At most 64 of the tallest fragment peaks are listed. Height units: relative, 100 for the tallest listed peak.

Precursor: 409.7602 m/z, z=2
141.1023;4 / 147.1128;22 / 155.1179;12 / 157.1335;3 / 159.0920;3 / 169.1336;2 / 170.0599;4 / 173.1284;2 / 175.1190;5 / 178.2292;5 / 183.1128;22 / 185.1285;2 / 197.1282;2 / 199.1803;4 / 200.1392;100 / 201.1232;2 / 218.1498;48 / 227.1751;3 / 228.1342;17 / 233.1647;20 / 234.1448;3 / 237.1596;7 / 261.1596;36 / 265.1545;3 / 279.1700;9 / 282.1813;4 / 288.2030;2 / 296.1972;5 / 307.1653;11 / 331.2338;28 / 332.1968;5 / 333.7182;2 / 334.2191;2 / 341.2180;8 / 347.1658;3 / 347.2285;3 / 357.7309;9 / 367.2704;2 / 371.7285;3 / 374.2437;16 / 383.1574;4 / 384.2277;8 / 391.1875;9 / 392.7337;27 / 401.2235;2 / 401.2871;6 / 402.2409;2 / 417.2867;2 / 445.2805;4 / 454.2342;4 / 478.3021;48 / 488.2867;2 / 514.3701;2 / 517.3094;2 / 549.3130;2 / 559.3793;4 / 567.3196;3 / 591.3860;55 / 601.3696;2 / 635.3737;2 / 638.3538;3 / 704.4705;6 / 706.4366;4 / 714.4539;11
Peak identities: 147.1128 (y1 +K) | 218.1498 (y2 +A) | 331.2338 (y3 +I) | 478.3021 (y4 +F) | 591.3860 (y5 +L) | 296.1972 (y5²⁺) | 704.4705 (y6 +L) | 228.1342 (b2 +NL) | 341.2180 (b3 +L) | 488.2867 (b4 +F) | 601.3696 (b5 +I) | 201.1232 (y2-NH3) | 200.1392 (a2) | 157.1335 (IA-CO internal) | 185.1285 (IA internal) | 199.1803 (LL-CO internal) | 227.1751 (LL internal) | 233.1647 (LF-CO internal) | 261.1596 (LF internal) | 332.1968 (FIA internal) | 374.2437 (LLF internal) | 445.2805 (LFIA internal)
Proposed peptides:
1. NLLFIAK | 99%
PTMs: none
Mass error: -0.4 ppm
Share of listed intensity explained: 66%
Bonds covered: 6 of 6
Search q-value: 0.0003
Protein match: Small subunit processome component 20 homolog (Utp20, Q5XG71)
Neutral mass: 817.506 Da
Residues the ladder does not order: none

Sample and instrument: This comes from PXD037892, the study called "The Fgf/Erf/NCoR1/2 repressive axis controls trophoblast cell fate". The sample under study is from Mus musculus. Digestion: trypsin. Precursor fragmentation: HCD.